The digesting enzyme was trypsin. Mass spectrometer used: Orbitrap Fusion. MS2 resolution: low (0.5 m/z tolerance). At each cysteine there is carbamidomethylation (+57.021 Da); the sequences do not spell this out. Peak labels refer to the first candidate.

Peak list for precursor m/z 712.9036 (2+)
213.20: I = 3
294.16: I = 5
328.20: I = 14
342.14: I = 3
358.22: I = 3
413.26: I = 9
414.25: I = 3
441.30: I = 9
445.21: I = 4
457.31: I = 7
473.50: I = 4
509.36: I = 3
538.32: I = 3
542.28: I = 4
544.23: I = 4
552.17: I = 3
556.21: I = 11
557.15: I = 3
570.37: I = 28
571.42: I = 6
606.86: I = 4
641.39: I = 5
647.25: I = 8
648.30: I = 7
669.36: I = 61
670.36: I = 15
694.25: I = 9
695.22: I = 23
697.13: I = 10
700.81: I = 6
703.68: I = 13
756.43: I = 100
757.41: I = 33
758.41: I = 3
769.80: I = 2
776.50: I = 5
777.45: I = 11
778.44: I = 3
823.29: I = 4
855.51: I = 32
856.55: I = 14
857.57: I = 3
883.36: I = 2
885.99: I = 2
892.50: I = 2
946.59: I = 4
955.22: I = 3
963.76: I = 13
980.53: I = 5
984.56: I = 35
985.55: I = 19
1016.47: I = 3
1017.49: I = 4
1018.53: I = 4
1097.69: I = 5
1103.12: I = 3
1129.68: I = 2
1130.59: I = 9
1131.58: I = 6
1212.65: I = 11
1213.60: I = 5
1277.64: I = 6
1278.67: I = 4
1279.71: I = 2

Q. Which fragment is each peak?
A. 445.21 -> y4, 544.23 -> y5, 756.43 -> y7, 855.51 -> y8, 984.56 -> y9, 1097.69 -> y10, 1212.65 -> y11, 606.86 -> y11++, 213.20 -> b2, 328.20 -> b3, 441.30 -> b4, 570.37 -> b5, 669.36 -> b6, 980.53 -> b9, 1278.67 -> b12, 413.26 -> a4, 542.28 -> a5, 703.68 -> prec-H2O++, 571.42 -> b5 M+1, 670.36 -> b6 M+1, 757.41 -> y7 M+1, 856.55 -> y8 M+1, 985.55 -> y9 M+1, 1213.60 -> y11 M+1, 1279.71 -> b12 M+1

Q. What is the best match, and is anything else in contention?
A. VLDIEVPDVNALK - 0.99

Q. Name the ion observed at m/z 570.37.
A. The identity of the m/z 570.37 peak is b5: the first 5 residues (VLDIE), charge 1+.

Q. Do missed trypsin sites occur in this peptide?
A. It has none.

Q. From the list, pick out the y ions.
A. y4, y5, y7, y8, y9, y10 and y11.

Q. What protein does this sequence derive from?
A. Transcription regulatory protein SNF12 (SNF12, P53628), residues 439 to 451.